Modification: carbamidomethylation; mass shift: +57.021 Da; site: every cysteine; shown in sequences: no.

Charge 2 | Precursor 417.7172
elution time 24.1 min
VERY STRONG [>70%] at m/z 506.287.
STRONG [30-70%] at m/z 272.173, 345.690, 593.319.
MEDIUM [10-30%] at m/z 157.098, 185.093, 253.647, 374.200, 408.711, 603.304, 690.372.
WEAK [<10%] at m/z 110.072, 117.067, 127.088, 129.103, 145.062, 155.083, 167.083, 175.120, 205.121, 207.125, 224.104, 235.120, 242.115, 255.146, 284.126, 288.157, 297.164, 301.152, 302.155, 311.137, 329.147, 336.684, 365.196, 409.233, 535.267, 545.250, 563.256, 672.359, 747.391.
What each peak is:
y1: 175.120
y2: 272.173
y3: 409.233
y4: 506.287
y4++: 253.647
y5: 593.319
y5++: 297.164
y6: 690.372
y6++: 345.690
y7: 747.391
y7++: 374.200
b2: 145.062
b3: 242.115
b4: 329.147
b6: 563.256
y2-NH3: 255.146
y5-H2O++: 288.157
y6-H2O: 672.359
y6-H2O++: 336.684
y7-H2O++: 365.196
b3-H2O: 224.104
b4-H2O: 311.137
b6-H2O: 545.250
a2: 117.067
a4: 301.152
a6: 535.267
p-H2O++: 408.711
internal GP-CO: 127.088
internal GP: 155.083
internal PS-CO: 157.098
internal PS-H2O: 167.083
internal PS: 185.093
internal PH-CO: 207.125
internal PH: 235.120
imm(H): 110.072
Top hit: SGPSPHPR (0.99)
Modified residues: none; Molecular formula: C35H55N13O11; Calculated mass: 833.4144 Da; Mass error: +6.5 ppm; Share of listed intensity explained: 94%; Cleavages seen: 7 of 7; Taxon: Homo sapiens; Residues the ladder does not order: none

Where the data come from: Taxonomy: Homo sapiens. Method used for fragmentation: HCD.